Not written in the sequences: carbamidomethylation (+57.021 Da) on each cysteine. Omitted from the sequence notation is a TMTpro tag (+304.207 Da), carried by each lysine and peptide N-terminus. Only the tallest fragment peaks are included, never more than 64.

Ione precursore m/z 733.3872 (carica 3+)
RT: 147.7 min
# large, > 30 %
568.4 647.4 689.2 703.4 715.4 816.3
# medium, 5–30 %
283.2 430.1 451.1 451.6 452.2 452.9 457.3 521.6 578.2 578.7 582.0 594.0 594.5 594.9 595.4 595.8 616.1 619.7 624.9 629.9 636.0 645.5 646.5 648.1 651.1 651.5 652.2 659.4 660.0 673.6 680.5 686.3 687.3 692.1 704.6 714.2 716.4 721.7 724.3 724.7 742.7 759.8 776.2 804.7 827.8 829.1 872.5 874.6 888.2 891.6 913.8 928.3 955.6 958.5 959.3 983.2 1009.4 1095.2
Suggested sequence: AQAQPIQLTDLFPGMTY
Match confidence: 90%
Explained intensity: 34%
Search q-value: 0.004
Protein match: Neurofascin (Nfasc, Q810U3)
Protein positions: 1057-1073
Peak assignments: 283.2 is y2, 568.4 is y5, 715.4 is y6, 703.4 is b4, 913.8 is b6, 578.2 is b8^2, 742.7 is b11^2, 816.3 is b12^2, 958.5 is b15^2, 1009.4 is b16^2, 686.3 is b10^2 or b4-NH3, 716.4 is y6 M+1

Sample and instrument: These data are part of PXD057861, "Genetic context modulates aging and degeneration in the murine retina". The sample originates from Mus musculus. Digestion enzyme: trypsin. Recorded with CID fragmentation (instrument: Orbitrap Eclipse). Fragment tolerance: 0.5 m/z.